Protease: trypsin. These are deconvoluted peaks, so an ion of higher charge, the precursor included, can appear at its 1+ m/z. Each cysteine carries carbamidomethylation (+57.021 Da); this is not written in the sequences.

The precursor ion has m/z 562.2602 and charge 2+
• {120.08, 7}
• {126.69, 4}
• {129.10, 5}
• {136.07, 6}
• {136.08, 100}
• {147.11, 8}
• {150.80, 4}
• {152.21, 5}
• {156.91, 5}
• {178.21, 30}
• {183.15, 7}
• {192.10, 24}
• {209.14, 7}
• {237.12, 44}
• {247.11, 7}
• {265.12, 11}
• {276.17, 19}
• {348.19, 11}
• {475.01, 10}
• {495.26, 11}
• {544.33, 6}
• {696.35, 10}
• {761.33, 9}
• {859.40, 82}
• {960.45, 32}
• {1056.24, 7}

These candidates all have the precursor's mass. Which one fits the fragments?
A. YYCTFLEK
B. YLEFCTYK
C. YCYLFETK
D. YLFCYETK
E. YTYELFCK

E fits best. Ion matches (b and y): 2 for A, 2 for B, 2 for C, 2 for D and 5 for E.

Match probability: 0.98
Labelled peaks: 147.11 (y1 +K); 696.35 (y5); 859.40 (y6 +Y); 960.45 (y7 +T); 265.12 (b2 +YT); 129.10 (y1-H2O); 247.11 (b2-H2O); 237.12 (a2); 120.08 (immonium F); 136.08 (immonium Y)